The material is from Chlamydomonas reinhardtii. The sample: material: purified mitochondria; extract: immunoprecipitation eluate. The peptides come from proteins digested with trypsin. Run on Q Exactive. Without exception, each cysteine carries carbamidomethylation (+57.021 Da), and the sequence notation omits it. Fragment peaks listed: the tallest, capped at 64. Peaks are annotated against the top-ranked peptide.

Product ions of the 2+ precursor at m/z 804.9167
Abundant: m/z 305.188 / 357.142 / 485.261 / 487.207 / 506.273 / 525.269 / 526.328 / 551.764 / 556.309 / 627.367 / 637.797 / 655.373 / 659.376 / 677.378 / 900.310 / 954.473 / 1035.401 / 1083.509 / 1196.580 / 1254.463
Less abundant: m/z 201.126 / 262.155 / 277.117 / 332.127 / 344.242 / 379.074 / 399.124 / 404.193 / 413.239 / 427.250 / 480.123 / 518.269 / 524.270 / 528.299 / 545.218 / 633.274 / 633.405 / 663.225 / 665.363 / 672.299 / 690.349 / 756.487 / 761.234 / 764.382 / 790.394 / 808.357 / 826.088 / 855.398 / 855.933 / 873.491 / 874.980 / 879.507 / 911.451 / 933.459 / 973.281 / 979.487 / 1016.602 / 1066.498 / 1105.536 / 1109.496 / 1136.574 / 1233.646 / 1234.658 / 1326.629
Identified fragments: 262.155 = y(2) | 506.273 = y(4) | 954.473 = y(8) | 1083.509 = y(9) | 1196.580 = y(10) | 413.239 = b(4) | 526.328 = b(5) | 655.373 = b(6) | 933.459 = b(8) | 1066.498 = y(9)-NH3 | 485.261 = int(IELE) | 487.207 = int(ELEN[Deamidated])
ID: AVIELEN[Deamidated]YGLPFSR (prob. 40%)
Observed mass: 1607.819 Da